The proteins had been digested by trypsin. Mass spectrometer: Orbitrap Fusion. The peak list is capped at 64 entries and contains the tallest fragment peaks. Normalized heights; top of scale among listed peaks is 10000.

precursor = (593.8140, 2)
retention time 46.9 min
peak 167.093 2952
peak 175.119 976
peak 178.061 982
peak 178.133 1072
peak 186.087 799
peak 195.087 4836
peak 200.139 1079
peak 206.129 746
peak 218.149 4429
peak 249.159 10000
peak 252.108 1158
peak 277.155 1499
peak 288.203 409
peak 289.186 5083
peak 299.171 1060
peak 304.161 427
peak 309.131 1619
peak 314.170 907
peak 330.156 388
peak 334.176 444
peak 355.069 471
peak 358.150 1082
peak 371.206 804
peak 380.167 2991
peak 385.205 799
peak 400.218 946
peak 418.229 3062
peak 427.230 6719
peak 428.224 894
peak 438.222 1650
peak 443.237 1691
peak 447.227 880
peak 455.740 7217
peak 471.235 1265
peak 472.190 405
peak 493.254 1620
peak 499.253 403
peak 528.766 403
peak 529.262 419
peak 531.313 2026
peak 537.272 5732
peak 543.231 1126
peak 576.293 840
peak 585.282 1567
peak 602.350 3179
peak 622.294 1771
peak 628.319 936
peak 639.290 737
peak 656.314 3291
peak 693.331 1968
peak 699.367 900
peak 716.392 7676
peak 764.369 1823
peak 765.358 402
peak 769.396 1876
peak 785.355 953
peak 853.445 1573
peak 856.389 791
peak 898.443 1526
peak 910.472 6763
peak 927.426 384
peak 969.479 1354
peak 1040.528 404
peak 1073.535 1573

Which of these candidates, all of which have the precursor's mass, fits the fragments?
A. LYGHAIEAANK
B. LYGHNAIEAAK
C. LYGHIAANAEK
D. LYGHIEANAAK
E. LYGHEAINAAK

Option B, LYGHNAIEAAK. Matched b and y fragment ions: 12 for A, 21 for B, 11 for C, 15 for D and 15 for E.

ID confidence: 99%
Peak labels:
218.149 y2 +AK
289.186 y3 +A
418.229 y4 +E
531.313 y5 +I
602.350 y6 +A
716.392 y7 +N
853.445 y8 +H
427.230 y8²⁺
910.472 y9 +G
455.740 y9²⁺
1073.535 y10 +Y
537.272 y10²⁺
277.155 b2 +LY
334.176 b3 +G
471.235 b4 +H
585.282 b5 +N
656.314 b6 +A
769.396 b7 +I
385.205 b7²⁺
898.443 b8 +E
969.479 b9 +A
200.139 y2-H2O
400.218 y4-H2O
699.367 y7-NH3
447.227 y9-NH3²⁺
639.290 b6-NH3
249.159 a2
443.237 a4
628.319 a6
167.093 internal GH-CO
186.087 internal NA
195.087 internal GH
252.108 internal HN
299.171 internal NAI
309.131 internal GHN
314.170 internal AIE
358.150 internal YGH
380.167 internal GHNA